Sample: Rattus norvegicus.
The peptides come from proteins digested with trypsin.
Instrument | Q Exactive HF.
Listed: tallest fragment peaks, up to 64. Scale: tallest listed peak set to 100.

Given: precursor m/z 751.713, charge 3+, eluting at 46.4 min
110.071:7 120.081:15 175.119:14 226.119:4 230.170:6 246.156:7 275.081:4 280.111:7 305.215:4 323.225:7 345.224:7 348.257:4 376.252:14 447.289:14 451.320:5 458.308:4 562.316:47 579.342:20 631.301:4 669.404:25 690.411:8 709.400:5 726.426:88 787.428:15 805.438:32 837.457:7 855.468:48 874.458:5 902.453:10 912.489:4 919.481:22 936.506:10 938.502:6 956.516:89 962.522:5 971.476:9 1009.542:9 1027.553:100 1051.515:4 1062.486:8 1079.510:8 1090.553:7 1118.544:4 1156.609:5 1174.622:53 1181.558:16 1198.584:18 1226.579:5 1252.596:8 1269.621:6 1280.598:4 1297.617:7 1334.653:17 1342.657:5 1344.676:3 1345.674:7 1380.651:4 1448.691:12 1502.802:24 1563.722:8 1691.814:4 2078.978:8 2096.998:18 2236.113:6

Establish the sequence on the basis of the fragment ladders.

The 3+ precursor at m/z 751.713 corresponds to a neutral mass of 2252.117 Da.

The y ions, taken from the C-terminus, build up from water plus a proton (19.018):
y1 175.119: +156.101 = R
y2 246.156: +71.037 = A
y3 345.224: +99.068 = V
y4 458.308: +113.084 = L/I
y6 669.404: +211.096 = a gap consistent with N + P
y7 726.426: +57.022 = G
y8 855.468: +129.042 = E
y9 956.516: +101.048 = T
y10 1027.553: +71.037 = A
y11 1174.622: +147.069 = F
y12 1334.653: +160.031 = C(+57.02)
y13 1448.691: +114.038 = N
y14 1563.722: +115.031 = D
The whole peptide (MH+) lies 689.40 above the last y ion, matching a stretch of undetermined residues

For the b series, read from the N-terminus and start from a proton (1.007):
b(n) 690.411: +689.404 = a stretch of undetermined residues
b(n) 805.438: +115.027 = D
b(n) 919.481: +114.043 = N
b(n) 1079.510: +160.029 = C(+57.02)
b(n) 1226.579: +147.069 = F
b(n) 1297.617: +71.038 = A

What the steps support is [689.404 Da]DNC(cam)FATEG[211.096 Da]LVAR; they leave the rest open. Leu and Ile weigh the same, so both are written L.

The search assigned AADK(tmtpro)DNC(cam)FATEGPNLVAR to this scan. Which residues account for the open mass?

689.404 Da is AADK(tmtpro), whose residues add up to 689.403.
211.096 Da is PN, whose residues add up to 211.096.
Whole peptide: calculated 2252.118 Da, measured 2252.117.

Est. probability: 99%
Interpreted peaks:
m/z 175.119: y1
m/z 246.156: y2
m/z 345.224: y3
m/z 458.308: y4
m/z 669.404: y6
m/z 726.426: y7
m/z 855.468: y8
m/z 956.516: y9
m/z 1027.553: y10
m/z 1174.622: y11
m/z 1334.653: y12
m/z 1448.691: y13
m/z 1563.722: y14
m/z 690.411: b4
m/z 805.438: b5
m/z 919.481: b6
m/z 1079.510: b7
m/z 1226.579: b8
m/z 1297.617: b9
m/z 709.400: y7-NH3
m/z 837.457: y8-H2O
m/z 938.502: y9-H2O
m/z 1009.542: y10-H2O
m/z 1156.609: y11-H2O
m/z 787.428: b5-H2O
m/z 902.453: b6-NH3
m/z 1062.486: b7-NH3
m/z 1280.598: b9-NH3
m/z 1380.651: b10-H2O
m/z 1051.515: a7
m/z 1198.584: a8
m/z 1269.621: a9
m/z 275.081: internal NC(cam)
m/z 120.081: immonium F
m/z 305.215: whole tag